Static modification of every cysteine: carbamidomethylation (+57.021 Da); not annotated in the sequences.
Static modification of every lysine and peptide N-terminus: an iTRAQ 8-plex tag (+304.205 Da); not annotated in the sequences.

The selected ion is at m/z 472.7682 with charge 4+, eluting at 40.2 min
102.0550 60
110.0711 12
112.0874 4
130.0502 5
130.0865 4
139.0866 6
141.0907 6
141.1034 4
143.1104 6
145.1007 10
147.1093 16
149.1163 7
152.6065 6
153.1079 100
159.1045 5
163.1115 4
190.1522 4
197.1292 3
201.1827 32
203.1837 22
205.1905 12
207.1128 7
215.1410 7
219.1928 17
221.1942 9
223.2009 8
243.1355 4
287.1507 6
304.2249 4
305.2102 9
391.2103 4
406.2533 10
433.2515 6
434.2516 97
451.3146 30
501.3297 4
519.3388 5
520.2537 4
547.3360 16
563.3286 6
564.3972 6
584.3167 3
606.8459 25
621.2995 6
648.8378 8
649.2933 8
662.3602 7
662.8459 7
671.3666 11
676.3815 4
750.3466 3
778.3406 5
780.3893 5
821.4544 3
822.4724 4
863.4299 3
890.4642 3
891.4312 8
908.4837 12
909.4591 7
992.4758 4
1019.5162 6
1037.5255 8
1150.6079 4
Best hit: ELESFREELK
Match confidence: almost certain, 99%
Lower-ranked matches: none in contention
PTMs: only the fixed ones; Calculated mass: 1887.0563 Da; Bonds covered: 7 of 9; Order not fixed by the main ion series: F5-R6
Fragment annotation: 102.0550 Imm-E, 112.0874 Imm-R-NH3, 305.2102 tag ion, 406.2533 a(1), 434.2516 b(1), 451.3146 y(1), 519.3388 a(2), 547.3360 b(2), 563.3286 y(6)²⁺, 564.3972 y(2), 606.8459 y(7)²⁺, 662.3602 y(8)-H2O²⁺, 671.3666 y(8)²⁺, 676.3815 b(3), 822.4724 y(4)

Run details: The specimen is from Capra hircus. Sample conditions: strain: Anhui white goat; material: ovary; itraq mix: prepubertal and pubertal ovaries. The peptides result from digestion with trypsin. Instrument: Q Exactive HF.